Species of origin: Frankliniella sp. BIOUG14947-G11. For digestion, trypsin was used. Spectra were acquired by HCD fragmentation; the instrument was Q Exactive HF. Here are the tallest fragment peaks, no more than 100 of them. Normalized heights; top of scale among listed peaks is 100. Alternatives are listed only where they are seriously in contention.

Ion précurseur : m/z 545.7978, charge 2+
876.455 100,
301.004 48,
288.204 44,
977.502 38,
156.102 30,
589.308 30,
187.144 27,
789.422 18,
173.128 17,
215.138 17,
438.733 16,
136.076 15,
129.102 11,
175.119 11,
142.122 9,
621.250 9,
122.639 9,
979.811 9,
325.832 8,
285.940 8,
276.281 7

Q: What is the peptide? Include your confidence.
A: LTSK(lac)WDLR
Certainty: highly likely

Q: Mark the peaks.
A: 175.12 -> y1 | 187.14 -> a2 | 215.14 -> b2 | 288.20 -> y2 | 438.73 -> y6++ | 589.31 -> y4 | 789.42 -> y5 | 876.46 -> y6 | 977.50 -> y7

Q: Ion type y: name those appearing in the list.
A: y1, y2, y4, y5, y6 and y7.

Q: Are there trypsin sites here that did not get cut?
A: No, none.

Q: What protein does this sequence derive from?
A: T-complex protein 1 subunit theta (LOC113207397, A0A6J1SEW2, Frankliniella occidentalis), residues 315 to 322; number of other genes with the same peptide: 1.